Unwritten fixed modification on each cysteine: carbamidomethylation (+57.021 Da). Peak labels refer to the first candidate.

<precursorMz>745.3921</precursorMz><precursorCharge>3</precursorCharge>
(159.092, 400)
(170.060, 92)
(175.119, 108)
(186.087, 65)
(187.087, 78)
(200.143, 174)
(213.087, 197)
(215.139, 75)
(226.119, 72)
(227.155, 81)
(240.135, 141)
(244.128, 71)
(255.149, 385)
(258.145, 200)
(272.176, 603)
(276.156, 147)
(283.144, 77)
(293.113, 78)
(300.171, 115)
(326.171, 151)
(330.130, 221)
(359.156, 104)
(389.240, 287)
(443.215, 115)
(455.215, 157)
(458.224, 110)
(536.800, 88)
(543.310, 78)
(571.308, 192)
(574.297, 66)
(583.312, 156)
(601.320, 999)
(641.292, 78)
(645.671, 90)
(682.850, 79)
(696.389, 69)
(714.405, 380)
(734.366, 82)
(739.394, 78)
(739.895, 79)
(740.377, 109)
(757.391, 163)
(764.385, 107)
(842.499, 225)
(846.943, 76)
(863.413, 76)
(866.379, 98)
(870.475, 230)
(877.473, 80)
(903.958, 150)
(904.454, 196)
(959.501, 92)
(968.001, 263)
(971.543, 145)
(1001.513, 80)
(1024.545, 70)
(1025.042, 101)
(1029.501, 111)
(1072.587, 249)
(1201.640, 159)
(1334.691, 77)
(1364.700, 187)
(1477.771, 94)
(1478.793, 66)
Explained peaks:
y2 +EK	276.16
y3 +L	389.24
y5 +PD	601.32
y6 +L	714.41
y7 +K	842.50
y8 +E	971.54
y9 +T	1072.59
y9 2+	536.80
y10 +E	1201.64
y11 +Y	1364.70
y11 2+	682.85
y12 +L	1477.77
y12 2+	739.39
y15 2+ +DDV	903.96
y16 2+ +K	968.00
y16 3+	645.67
y17 2+ +L	1024.55
b2 +WL	300.17
b6	757.39
b7 +L	870.48
y2-H2O	258.15
y4-NH3 2+	244.13
y5-H2O	583.31
y6-H2O	696.39
y16-NH3 2+	959.50
b5-NH3	641.29
a2	272.18
internal PD	213.09
internal YE	293.11
internal LPD	326.17
internal DDV	330.13
internal KDD	359.16
internal DDVL	443.22
internal PDLE	455.22
internal KDDV	458.22
imm(W)	159.09
y12 2+ isotope	739.90
y15 2+ isotope	904.45
y17 2+ isotope	1025.04
Possible peptides: {"WLKDDVLYETEKLPDLEK": 0.99}
Modified residues: none | Calculated monoisotopic mass: 2233.1518 Da | Bonds covered: 13 of 17 | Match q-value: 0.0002 | Precursor neutral mass: 2233.154 Da

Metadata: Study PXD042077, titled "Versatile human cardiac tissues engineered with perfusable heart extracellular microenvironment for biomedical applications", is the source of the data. The biological source of the sample is Sus scrofa domesticus. Recorded for this sample: material: decellularized heart extracellular matrix hydrogel. Digestion was done with trypsin. Instrument = Q Exactive HF; fragmentation = HCD.